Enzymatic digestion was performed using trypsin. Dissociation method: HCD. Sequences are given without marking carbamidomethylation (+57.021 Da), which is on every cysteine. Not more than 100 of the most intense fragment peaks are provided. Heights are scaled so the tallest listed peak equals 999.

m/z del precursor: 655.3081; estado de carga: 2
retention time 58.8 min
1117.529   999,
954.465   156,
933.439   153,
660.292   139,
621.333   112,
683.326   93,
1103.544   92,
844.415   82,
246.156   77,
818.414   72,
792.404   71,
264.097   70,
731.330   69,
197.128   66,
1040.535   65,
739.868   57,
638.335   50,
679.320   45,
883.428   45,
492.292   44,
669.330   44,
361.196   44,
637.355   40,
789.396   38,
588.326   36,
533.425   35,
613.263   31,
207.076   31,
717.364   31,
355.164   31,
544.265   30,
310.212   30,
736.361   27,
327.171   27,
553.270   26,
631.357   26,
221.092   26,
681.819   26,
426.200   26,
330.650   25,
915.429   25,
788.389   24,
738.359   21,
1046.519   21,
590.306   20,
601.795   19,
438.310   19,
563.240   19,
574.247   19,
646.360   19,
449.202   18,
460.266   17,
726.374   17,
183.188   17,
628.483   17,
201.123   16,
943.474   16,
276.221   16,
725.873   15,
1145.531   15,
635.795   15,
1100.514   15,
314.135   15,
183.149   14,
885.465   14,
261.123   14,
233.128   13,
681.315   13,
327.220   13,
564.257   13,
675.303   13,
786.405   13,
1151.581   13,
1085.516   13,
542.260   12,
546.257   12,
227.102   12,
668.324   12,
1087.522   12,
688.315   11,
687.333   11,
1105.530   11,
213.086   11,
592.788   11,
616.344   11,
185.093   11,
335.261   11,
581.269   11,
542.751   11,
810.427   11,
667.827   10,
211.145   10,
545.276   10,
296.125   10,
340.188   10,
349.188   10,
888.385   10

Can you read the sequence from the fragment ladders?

Neutral mass 1308.602 Da (precursor m/z 655.3081, 2+).

Start at 19.018 (water plus a proton) and follow the y series from the C-terminus:
y2 361.196: +342.178 = maybe R + W; order not shown
y3 460.266: +99.070 = V
y4 588.326: +128.060 = Q
y5 717.364: +129.038 = E
y6 818.414: +101.050 = T
y7 933.439: +115.025 = D
y8 1046.519: +113.080 = L/I
y9 1103.544: +57.025 = G
From the final y ion to the whole peptide (MH+): 206.06 = Y with the terminal +43.01

The b series goes from the N-terminus, and its starting value is a proton (1.007):
b1 207.076: +206.069 = Y with the terminal +43.01
b2 264.097: +57.021 = G

Reading, N- to C-terminus: (+43.01)-YGLDTEQV<gap 342.178> (unresolved stretches are given as masses). Each L may be isoleucine.

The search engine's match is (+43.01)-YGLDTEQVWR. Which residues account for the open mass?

WR weighs 342.180, for the gap of 342.178.
Its calculated mass is 1308.610 Da, and the precursor gives 1308.602.

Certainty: very strong
Fragment matches:
b1	207.076
b2	264.097
a3	349.188
y2	361.196
y3	460.266
y4	588.326
y5	717.364
y6	818.414
y7-H2O	915.429
y7	933.439
y8	1046.519
y9	1103.544